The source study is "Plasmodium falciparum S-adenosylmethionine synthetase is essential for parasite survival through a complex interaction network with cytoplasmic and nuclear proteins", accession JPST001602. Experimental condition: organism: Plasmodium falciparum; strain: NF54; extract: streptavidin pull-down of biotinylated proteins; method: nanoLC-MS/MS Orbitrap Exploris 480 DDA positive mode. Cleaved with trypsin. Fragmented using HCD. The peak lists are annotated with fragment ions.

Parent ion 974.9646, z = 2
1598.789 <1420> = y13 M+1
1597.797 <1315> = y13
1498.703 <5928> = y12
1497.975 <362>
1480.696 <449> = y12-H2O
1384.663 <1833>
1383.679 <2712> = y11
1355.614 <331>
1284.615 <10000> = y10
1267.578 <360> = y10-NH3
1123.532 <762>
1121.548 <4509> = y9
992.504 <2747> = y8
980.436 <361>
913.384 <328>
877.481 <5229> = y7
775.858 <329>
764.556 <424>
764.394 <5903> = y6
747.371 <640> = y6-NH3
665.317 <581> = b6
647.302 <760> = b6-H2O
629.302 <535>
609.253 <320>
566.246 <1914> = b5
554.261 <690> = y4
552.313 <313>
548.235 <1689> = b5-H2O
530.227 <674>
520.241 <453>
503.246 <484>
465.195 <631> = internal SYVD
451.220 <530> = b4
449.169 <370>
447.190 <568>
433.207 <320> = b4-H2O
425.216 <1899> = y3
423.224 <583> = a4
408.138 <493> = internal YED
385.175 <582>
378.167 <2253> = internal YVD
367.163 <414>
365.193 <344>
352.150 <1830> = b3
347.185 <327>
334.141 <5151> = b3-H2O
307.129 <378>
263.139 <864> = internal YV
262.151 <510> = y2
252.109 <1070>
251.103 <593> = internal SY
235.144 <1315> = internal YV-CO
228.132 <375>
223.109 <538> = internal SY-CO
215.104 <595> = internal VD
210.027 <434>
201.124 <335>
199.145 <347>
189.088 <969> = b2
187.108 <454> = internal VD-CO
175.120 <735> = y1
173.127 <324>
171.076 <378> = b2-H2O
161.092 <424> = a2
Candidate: TSYVDVYEDLPLEYSR
Est. probability: 99%
Mods: none
Formula: C88H129N19O31
Mass error: +2.3 ppm
Intensity explained: 84%
Cleavages seen: 13 of 15
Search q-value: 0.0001
Observed mass: 1947.915 Da